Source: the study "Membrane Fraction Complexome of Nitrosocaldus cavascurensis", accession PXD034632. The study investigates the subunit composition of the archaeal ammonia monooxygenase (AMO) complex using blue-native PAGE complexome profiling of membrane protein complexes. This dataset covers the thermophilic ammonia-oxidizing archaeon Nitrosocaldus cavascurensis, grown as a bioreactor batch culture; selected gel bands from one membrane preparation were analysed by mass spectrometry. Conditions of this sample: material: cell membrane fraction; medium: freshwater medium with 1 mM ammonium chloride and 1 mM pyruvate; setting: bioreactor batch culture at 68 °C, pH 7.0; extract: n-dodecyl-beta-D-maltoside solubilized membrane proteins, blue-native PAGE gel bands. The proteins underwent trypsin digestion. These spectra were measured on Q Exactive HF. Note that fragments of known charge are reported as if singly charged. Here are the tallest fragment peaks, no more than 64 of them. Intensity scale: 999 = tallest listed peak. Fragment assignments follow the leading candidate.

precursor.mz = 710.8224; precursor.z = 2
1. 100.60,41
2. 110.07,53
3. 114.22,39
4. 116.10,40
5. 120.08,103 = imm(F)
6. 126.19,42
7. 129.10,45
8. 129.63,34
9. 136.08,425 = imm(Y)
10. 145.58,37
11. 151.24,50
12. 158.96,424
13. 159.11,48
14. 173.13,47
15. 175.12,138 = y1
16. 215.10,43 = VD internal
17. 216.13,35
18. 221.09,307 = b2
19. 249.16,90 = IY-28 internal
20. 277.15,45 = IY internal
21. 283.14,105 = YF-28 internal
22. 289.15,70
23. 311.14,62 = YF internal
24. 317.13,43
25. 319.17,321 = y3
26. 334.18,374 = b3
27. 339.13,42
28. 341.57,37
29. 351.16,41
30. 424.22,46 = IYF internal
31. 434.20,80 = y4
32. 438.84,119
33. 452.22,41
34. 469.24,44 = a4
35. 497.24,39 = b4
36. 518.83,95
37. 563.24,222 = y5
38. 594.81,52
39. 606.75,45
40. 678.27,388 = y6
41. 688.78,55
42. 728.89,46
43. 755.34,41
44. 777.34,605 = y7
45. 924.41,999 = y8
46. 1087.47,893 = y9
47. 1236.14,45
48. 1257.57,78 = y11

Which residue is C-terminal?
Arginine (R).

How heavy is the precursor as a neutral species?
The value is 1419.630 Da, the product of (m/z − 1.00728) and 2.

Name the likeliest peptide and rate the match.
{"YGIYFVDEDGSR": 0.99}

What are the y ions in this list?
y1, y3, y4, y5, y6, y7, y8, y9 and y11.

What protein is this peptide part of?
Threonine--tRNA ligase (thrS, A0A2K5AS97), residues 464 to 475.

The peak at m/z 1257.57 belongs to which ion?
Peak at m/z 1257.57, assigned y11: the last 11 residues (GIYFVDEDGSR), charge 1+.

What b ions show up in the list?
b2, b3 and b4.